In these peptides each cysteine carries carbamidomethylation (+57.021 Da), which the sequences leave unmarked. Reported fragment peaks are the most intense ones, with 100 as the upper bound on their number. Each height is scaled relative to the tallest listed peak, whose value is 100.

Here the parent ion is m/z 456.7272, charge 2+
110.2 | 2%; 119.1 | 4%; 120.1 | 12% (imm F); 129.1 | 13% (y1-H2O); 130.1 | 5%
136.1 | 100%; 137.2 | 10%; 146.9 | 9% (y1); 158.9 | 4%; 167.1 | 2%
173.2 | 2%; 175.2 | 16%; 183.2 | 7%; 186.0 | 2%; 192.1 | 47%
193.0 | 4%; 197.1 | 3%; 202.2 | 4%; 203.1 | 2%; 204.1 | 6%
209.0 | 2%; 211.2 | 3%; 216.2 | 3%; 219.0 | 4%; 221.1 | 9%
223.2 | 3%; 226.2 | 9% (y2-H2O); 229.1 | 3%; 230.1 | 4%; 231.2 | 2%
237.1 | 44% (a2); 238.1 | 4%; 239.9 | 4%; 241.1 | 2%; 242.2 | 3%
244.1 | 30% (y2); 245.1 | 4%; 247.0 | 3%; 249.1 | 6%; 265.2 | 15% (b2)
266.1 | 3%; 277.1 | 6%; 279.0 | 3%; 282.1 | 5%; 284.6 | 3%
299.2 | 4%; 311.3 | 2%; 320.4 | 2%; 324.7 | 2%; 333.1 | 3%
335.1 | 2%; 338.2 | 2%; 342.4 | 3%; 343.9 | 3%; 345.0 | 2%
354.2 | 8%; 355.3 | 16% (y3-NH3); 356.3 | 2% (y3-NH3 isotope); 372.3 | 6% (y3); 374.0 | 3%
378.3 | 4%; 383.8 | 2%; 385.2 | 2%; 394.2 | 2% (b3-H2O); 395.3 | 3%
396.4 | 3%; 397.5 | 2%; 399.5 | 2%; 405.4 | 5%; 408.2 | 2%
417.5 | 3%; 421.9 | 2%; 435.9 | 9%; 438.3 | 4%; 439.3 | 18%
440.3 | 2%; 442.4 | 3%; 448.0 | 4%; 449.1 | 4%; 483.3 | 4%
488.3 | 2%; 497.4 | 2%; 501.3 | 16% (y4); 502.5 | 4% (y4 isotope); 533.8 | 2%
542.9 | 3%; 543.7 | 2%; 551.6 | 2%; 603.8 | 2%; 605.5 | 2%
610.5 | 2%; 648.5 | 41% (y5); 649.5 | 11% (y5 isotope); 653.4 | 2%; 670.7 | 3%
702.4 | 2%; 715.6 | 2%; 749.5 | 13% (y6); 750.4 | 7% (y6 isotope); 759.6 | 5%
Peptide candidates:
#1 YTFEQPK [0.99]
Molecular formula: C43H61N9O13 | Theoretical neutral mass: 911.4389 Da | Share of listed intensity explained: 36% | Protein's organism: Methylorubrum extorquens | Measured neutral mass: 911.440 Da | Residues the ladder does not order: none

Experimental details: Derived from Methylorubrum extorquens PA1. The sample: strain: PA1; material: bacterial cells. The protease here was trypsin. Acquisition details: instrument Orbitrap Fusion, fragmentation HCD. MS2 resolution: low (0.5 m/z tolerance).